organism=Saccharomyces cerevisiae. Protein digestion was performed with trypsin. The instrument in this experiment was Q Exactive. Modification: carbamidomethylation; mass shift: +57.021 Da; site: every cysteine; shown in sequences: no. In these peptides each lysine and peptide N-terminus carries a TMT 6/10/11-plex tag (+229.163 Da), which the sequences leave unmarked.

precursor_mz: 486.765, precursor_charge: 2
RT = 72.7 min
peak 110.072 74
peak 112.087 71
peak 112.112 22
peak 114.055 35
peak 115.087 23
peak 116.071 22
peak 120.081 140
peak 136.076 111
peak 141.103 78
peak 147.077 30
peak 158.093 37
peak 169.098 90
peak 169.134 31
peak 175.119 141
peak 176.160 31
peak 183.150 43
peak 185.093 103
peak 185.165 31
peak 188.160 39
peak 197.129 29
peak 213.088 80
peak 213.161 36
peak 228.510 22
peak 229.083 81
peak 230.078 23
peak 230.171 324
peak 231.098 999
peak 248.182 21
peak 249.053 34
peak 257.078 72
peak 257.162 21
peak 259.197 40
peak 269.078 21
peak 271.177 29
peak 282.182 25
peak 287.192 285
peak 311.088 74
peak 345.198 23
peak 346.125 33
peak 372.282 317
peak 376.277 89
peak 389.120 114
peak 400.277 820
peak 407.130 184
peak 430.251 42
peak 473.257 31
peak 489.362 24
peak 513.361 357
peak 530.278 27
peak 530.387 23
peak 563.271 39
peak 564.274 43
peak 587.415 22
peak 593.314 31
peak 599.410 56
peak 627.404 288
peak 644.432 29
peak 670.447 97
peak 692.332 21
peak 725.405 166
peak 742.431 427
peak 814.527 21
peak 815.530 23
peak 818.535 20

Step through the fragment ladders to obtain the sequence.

The precursor appears at m/z 486.765 with charge 2+; its neutral mass is 971.515 Da.

b ladder, read from the N-terminal end, beginning with a proton (1.007):
b1 287.192: +286.185 = G with the terminal +229.16
b2 400.277: +113.085 = L/I
b3 513.361: +113.084 = L/I
b4 627.404: +114.043 = N
b5 742.431: +115.027 = D
Between the last b ion and the whole peptide (MH+ - H2O): 212.08 = maybe D + P; order not shown

The steps fix GLLND[212.08 Da], where a mass stands for residues that they leave open. Leu and Ile weigh the same, so both are written L.

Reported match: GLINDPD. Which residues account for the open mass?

212.08 = PD (calculated 212.080)
Calculated mass 971.513 Da; observed 971.515 Da.

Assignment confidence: 95%
Peaks accounted for: 213.088 y2-H2O+; 230.078 int. ND; 230.171 whole tag; 231.098 y2+; 259.197 a1+; 287.192 b1+; 346.125 y3+; 372.282 a2+; 400.277 b2+; 513.361 b3+; 599.410 a4+; 627.404 b4+; 725.405 b5-NH3+; 742.431 b5+